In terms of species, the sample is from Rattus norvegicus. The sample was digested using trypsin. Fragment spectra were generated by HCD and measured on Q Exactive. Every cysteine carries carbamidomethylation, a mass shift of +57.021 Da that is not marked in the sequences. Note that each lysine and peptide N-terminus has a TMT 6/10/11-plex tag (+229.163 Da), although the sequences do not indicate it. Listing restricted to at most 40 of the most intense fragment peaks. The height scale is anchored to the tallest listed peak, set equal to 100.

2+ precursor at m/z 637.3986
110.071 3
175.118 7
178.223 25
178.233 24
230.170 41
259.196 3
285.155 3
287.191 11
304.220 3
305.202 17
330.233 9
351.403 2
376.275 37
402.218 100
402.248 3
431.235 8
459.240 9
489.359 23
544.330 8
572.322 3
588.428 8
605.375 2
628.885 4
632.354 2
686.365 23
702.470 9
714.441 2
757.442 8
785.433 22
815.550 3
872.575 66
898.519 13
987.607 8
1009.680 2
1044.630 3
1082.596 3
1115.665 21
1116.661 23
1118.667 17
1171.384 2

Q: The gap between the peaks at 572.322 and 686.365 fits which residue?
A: The separation is 114.043, consistent with asparagine (N) at residue mass 114.043.

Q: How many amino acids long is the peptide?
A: 8 amino acid residues.

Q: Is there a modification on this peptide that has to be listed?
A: Yes, the peptide bears deamidation on N2.

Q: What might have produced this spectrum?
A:
1. GN(+0.98)GINVIK (90%)
2. GN(+0.98)GINVLK (10%)
These differ only by I and L, which have the same mass.

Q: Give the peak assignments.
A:
b2	402.218
y6	872.575
tag ion	230.170
y1	376.275
y2	489.359
b5	686.365
b6	785.433
b7	898.519
b1	287.191
y4	702.470
b3	459.240
y3	588.428
a6	757.442
y7	987.607
a4	544.330
precursor-NH3^2	628.885
b4	572.322
internal GIN	285.155
y5	815.550
a1	259.196